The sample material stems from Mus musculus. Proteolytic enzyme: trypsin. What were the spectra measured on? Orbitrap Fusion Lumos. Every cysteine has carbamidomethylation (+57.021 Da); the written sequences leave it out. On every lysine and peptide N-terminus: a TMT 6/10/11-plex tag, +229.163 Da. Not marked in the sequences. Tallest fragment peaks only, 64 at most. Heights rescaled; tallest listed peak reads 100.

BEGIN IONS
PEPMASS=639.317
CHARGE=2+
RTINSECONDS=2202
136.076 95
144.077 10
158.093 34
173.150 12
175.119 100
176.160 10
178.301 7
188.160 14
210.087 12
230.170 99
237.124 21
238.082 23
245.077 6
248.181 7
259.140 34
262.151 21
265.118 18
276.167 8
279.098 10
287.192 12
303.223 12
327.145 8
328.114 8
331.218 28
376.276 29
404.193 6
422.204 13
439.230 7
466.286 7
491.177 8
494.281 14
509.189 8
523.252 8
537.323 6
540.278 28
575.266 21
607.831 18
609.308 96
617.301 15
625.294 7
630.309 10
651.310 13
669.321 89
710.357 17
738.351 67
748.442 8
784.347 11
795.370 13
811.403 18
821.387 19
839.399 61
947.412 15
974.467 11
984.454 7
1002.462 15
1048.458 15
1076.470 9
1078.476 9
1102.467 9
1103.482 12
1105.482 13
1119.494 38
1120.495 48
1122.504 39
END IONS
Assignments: 175.12 = y1 +R, 276.17 = y2 +T, 439.23 = y3 +Y, 540.28 = y4 +T, 669.32 = y5 +E, 784.35 = y6 +D, 947.41 = y7 +Y, 331.22 = b1 +T, 494.28 = b2 +Y, 609.31 = b3 +D, 738.35 = b4 +E, 839.40 = b5 +T, 1002.46 = b6 +Y, 158.09 = y1-NH3, 259.14 = y2-NH3, 422.20 = y3-NH3, 523.25 = y4-NH3, 651.31 = y5-H2O, 821.39 = b5-H2O, 984.45 = b6-H2O, 303.22 = a1, 466.29 = a2, 710.36 = a4, 811.40 = a5, 974.47 = a6, 630.31 = precursor-H2O^2, 237.12 = internal TY-CO, 245.08 = internal DE, 265.12 = internal TY, 279.10 = internal YD, 509.19 = internal YDET, 136.08 = immonium Y, 230.17 = tag ion
Assignment: TYDETYTR - confident, 99%
Explained intensity: 68%
Cleavages seen: 7 of 7
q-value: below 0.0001
Protein match: Protein phosphatase 1 regulatory subunit 12A (Ppp1r12a, Q9DBR7)
Location: 759-766
Protein's organism: Mus musculus
Neutral mass: 1276.619 Da
Residues whose order the peaks leave open: none